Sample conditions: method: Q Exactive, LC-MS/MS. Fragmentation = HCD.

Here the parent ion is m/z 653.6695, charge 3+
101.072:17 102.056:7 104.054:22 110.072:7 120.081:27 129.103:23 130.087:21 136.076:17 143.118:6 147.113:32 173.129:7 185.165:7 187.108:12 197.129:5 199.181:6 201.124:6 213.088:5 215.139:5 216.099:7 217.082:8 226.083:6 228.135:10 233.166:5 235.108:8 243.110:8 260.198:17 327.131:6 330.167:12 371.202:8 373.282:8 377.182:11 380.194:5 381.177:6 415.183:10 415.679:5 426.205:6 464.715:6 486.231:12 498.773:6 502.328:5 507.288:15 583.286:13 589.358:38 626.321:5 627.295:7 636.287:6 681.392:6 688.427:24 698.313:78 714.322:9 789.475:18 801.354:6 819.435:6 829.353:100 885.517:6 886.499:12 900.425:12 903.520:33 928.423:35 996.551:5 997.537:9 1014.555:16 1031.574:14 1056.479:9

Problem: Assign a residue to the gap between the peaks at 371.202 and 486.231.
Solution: A gap of 115.029 fits aspartate (D), residue mass 115.027.

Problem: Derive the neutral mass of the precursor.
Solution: Subtract 1.00728 from the m/z and multiply the result by 3: 1957.987 Da.

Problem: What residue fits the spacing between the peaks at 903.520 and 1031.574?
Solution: The distance between the peaks is 128.054, which fits the residue mass of glutamine (Q), 128.059.

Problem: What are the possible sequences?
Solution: DVRDPDMVQNTVSELIK (high, 99%)

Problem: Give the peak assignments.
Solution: imm Q (101.07), imm E (102.06), imm M (104.05), y1-18 (129.10), y1-17 (130.09), y1 (147.11), internal TV-28 (173.13), a2 (187.11), internal TV (201.12), internal DP (213.09), internal NT (216.10), internal SE (217.08), internal VQ (228.14), b4-17^2 (235.11), internal QN (243.11), y2 (260.20), internal SEL (330.17), b3 (371.20), y3 (373.28), b7^2 (415.18), b8^2 (464.72), b4 (486.23), y4 (502.33), y9-18^2 (507.29), b5 (583.29), y5 (589.36), b11^2 (636.29), y6 (688.43), b6 (698.31), y7 (789.48), a7 (801.35), b7 (829.35), y8-17 (886.50), a8 (900.43), y8 (903.52), b8 (928.42), y9-17 (1014.56), y9 (1031.57), b9 (1056.48)

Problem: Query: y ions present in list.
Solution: y1, y2, y3, y4, y5, y6, y7, y8 and y9.

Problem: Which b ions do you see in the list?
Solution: b3, b4, b5, b6, b7, b8, b9 and b11.

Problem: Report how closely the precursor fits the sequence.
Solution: From the calculated m/z, 653.6666, an error of +4.5 ppm follows.